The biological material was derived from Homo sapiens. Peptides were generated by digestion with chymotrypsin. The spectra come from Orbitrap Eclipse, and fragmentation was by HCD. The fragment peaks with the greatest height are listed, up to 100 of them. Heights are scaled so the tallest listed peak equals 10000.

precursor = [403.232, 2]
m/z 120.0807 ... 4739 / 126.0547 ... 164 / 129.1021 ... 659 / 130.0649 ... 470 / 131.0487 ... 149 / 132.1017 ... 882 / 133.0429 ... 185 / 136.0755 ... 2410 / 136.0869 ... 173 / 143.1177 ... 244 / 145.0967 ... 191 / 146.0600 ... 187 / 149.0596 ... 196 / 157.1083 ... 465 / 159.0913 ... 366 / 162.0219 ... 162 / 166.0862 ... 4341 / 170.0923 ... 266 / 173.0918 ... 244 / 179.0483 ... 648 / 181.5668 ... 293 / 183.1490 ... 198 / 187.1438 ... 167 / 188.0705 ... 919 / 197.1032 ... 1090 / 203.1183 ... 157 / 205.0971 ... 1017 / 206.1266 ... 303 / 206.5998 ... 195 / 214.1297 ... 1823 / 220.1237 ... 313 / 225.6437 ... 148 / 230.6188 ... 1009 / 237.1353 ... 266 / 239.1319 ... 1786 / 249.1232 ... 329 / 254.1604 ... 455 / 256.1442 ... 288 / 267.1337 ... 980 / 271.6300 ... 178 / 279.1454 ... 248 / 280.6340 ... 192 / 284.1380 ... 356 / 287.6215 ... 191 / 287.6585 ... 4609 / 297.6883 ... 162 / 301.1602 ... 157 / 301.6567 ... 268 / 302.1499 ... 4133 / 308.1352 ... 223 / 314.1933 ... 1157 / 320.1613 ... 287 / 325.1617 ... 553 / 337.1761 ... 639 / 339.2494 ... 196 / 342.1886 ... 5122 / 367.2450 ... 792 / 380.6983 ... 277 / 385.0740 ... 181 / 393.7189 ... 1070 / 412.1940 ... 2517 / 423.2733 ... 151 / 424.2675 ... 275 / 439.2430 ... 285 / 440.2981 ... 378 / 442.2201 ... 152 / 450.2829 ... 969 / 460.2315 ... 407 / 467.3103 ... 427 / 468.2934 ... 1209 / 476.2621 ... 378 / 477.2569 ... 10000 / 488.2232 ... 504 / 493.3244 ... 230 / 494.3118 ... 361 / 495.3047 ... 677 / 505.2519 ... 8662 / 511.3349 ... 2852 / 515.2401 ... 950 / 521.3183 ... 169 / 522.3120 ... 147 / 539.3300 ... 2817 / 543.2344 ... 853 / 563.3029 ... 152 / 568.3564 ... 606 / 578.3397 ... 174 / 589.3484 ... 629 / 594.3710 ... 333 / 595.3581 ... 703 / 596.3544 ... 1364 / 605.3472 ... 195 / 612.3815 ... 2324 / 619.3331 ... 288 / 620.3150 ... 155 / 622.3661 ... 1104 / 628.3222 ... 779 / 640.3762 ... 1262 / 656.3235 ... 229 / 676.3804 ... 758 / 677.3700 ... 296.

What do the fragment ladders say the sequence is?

For the precursor at m/z 403.232 in charge state 2+, the neutral mass is 804.449 Da.

Reading the b ions from the N-terminus, with a proton (1.007) as the start:
b2 254.1604: +253.1531 = tentatively P + R, order unknown
b3 367.2450: +113.0846 = L/I
b4 468.2934: +101.0484 = T
b5 539.3300: +71.0366 = A
b6 640.3762: +101.0462 = T
The whole peptide (MH+ - H2O) lies 147.07 above the last b ion, matching F

The steps fix <gap 253.1531>LTATF, where a mass stands for residues that they leave open. L is written for L/I.

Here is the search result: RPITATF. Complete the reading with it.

- RP: calculated 253.154, observed 253.1531
The whole peptide comes to 804.449 Da, against 804.449 measured.

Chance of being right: 0.99
Labelled peaks: immonium F at 120.0807 | y1 at 166.0862 | b4-H2O 2+ at 225.6437 | b2-NH3 at 237.1353 | y2-H2O at 249.1232 | b2 at 254.1604 | y2 at 267.1337 | y3-H2O at 320.1613 | a3 at 339.2494 | b3 at 367.2450 | a4 at 440.2981 | b4-H2O at 450.2829 | b4 at 468.2934 | a5 at 511.3349 | b5-H2O at 521.3183 | b5 at 539.3300 | a6 at 612.3815 | b6-H2O at 622.3661 | b6 at 640.3762